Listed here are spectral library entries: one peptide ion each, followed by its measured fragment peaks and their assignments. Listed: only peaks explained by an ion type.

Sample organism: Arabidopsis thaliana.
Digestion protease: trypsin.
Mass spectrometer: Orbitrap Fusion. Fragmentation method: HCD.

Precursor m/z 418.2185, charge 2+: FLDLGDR
• [86.10, 43] imm L/I
• [112.09, 1] imm R-NH3
• [120.08, 100] imm F
• [158.09, 6] y1-NH3
• [175.12, 20] y1
• [201.12, 5] internal LD-CO
• [229.12, 3] internal LD
• [233.16, 39] a2
• [261.16, 4] b2
• [273.12, 3] y2-NH3
• [286.14, 1] internal DLG
• [290.15, 1] y2
• [330.14, 5] y3-NH3
• [347.17, 9] y3
• [376.19, 5] b3
• [443.22, 2] y4-NH3
• [460.25, 37] y4
• [558.25, 3] y5-NH3
• [575.28, 57] y5
• [688.36, 14] y6
Estimated confidence: very strong

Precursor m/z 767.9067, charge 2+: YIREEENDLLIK
• [129.10, 16] y1-H2O
• [130.09, 15] y1-NH3
• [136.07, 8] imm Y
• [147.11, 33] y1
• [199.18, 4] internal LL-CO
• [227.17, 3] internal LL
• [242.19, 5] y2-H2O
• [249.16, 6] a2
• [260.20, 33] y2
• [373.28, 9] y3
• [433.25, 3] b3
• [459.20, 2] b7-NH3^2+
• [486.36, 11] y4
• [516.72, 4] b8-NH3^2+
• [525.23, 38] b8^2+
• [581.77, 10] b9^2+
• [638.31, 2] b10^2+
• [691.34, 3] b5
• [820.38, 5] b6
• [934.43, 5] b7
• [1032.43, 4] b8-NH3
• [1049.45, 100] b8
• [1162.53, 57] b9
• [1247.62, 28] a10
• [1275.62, 72] b10
• [1360.70, 13] a11
• [1388.70, 20] b11
Estimated confidence: very strong